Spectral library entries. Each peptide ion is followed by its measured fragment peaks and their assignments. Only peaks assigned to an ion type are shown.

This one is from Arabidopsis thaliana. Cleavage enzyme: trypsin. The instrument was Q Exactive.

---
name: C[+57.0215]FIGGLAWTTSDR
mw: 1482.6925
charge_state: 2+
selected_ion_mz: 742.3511
moz: [120.081, 159.092, 175.119, 228.134, 377.176, 478.224, 579.272, 765.351, 836.389, 949.480, 1006.486, 1063.515]
intensity: [31.46, 10.09, 24.82, 17.33, 13.52, 18.96, 60.74, 100.00, 95.15, 8.93, 18.88, 43.56]
annotation: ["Imm-F", "Imm-W", "y1", "IGG internal", "y3", "y4", "y5", "y6", "y7", "y8", "b9", "y10"]
How sure: 99%

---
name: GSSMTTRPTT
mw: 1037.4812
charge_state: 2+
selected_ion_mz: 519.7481
moz: [74.061, 104.053, 117.066, 120.066, 145.061, 214.082, 221.114, 232.093, 318.166, 345.122, 359.203, 395.199, 438.717, 474.269, 510.744, 557.304, 575.316, 658.356, 676.364, 721.333, 789.394, 807.405, 876.425, 894.439]
intensity: [5.59, 24.01, 14.43, 10.99, 14.72, 44.45, 4.59, 13.10, 19.95, 3.59, 5.61, 9.77, 49.18, 14.64, 5.36, 3.92, 49.91, 6.58, 100.00, 14.38, 5.22, 23.15, 4.08, 14.91]
annotation: ["Imm-T", "Imm-M", "a2", "y1", "b2", "b3-H2O", "y2", "b3", "y3", "b4-H2O", "TTR internal", "y7-H2O++", "y8-H2O++", "y4", "precursor-H2O++", "y5-H2O", "y5", "y6-H2O", "y6", "b7", "y7-H2O", "y7", "y8-H2O", "y8"]
How sure: 99%